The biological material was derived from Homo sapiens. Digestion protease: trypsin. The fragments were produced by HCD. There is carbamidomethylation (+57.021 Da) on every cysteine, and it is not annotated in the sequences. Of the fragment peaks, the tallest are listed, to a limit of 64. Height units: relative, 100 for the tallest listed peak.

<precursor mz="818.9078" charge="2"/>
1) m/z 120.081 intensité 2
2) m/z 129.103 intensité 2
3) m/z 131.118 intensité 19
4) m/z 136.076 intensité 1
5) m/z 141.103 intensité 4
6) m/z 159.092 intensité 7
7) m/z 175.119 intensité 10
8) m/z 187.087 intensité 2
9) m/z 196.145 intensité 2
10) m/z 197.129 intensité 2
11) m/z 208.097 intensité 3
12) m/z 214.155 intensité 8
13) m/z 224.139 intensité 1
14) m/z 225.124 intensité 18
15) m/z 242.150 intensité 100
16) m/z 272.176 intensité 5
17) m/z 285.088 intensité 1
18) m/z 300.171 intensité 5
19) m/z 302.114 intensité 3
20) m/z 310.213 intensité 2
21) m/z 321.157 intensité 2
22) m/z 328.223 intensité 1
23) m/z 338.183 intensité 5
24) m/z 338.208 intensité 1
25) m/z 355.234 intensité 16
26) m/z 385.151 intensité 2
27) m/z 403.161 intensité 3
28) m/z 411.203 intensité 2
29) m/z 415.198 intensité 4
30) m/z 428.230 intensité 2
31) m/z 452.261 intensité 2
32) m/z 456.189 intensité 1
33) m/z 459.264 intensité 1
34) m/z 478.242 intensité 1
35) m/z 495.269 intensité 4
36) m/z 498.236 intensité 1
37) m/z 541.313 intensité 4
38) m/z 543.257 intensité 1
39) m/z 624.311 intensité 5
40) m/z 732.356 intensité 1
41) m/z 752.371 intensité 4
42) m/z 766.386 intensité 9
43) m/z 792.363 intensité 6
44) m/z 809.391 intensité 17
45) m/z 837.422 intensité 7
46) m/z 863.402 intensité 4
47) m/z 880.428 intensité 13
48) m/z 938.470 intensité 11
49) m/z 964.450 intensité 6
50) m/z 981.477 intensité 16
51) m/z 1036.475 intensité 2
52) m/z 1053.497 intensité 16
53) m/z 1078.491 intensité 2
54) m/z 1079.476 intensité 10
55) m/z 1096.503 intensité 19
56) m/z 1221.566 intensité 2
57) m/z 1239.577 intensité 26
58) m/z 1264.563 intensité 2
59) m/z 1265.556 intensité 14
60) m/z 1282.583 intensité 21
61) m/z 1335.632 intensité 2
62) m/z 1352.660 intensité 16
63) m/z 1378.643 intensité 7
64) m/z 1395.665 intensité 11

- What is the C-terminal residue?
  Arginine, written R.

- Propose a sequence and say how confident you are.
  1) LQIWDTAGQER(cit)YR, 98%

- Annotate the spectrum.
  136.076 (immonium Y) | 159.092 (immonium W) | 175.119 (y1) | 214.155 (a2) | 224.139 (b2-H2O) | 225.124 (b2-NH3) | 242.150 (b2) | 272.176 (int(IW-CO)) | 300.171 (int(IW)) | 302.114 (int(WD)) | 321.157 (y2-NH3) | 338.183 (y2) | 338.208 (b3-NH3) | 355.234 (b3) | 385.151 (int(WDT-H2O)) | 403.161 (int(WDT)) | 415.198 (int(IWD)) | 428.230 (int(QIW)) | 478.242 (y3-NH3) | 495.269 (y3) | 541.313 (b4) | 543.257 (int(QIWD)) | 624.311 (y4) | 752.371 (y5) | 792.363 (y6-NH3) | 809.391 (y6) | 863.402 (y7-NH3) | 880.428 (y7) | 964.450 (y8-NH3) | 981.477 (y8) | 1078.491 (y9-H2O) | 1079.476 (y9-NH3) | 1096.503 (y9) | 1264.563 (y10-H2O) | 1265.556 (y10-NH3) | 1282.583 (y10) | 1378.643 (y11-NH3) | 1395.665 (y11)